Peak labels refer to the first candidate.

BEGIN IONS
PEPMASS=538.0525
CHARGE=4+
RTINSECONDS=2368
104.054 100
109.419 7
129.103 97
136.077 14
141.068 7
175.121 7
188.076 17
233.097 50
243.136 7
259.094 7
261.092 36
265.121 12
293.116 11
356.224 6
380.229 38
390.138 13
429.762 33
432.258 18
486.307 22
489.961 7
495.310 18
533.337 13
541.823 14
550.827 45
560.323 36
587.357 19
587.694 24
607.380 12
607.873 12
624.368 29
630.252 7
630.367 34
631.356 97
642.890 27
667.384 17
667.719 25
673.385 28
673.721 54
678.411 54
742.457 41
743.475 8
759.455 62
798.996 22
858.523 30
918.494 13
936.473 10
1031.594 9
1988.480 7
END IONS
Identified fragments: 104.054 [immonium M], 136.077 [immonium Y], 175.121 [y1+], 233.097 [a2+], 243.136 [int(LE)], 259.094 [int(EE)], 261.092 [b2+], 265.121 [int(EY-CO)], 293.116 [int(EY)], 380.229 [y7++], 390.138 [b3+], 429.762 [y8++], 432.258 [y4+], 486.307 [y9++], 495.310 [y14+++], 541.823 [y10-H2O++], 550.827 [y10++], 560.323 [y5+], 587.357 [y16+++], 587.694 [y16+++ isotope], 607.380 [y11++], 630.367 [y17+++], 631.356 [y6+], 642.890 [y12++], 673.385 [y18+++], 673.721 [y18+++ isotope], 678.411 [y13++], 742.457 [y14++], 759.455 [y7+], 798.996 [y15++], 858.523 [y8+], 936.473 [b8+]
Sequence: MEEYLKAALEIVKAQASVR
Conf.: 0.99
Modifications: none; Formula: C95H161N25O29S; Calculated monoisotopic mass: 2148.1613 Da; Precursor error: +9.1 ppm; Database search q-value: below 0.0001; Protein match: Transcriptional regulator (C3Y92_16145, A0A4P6HN57); Position in protein: 1-19; Observed mass: 2148.181 Da; Residues the ladder does not order: A16-V18

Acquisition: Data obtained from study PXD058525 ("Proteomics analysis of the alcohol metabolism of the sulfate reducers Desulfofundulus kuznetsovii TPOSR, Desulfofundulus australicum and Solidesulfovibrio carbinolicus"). Experimental condition: material: cells; genotype: wild type; treatment: electron donor: ethanol; dose: 20 mM; medium: sulfate basal medium with cobalt and vitamin B12; time: mid-exponential phase. The protein sample was treated with trypsin for digestion. Measured on Orbitrap Exploris 480 (HCD).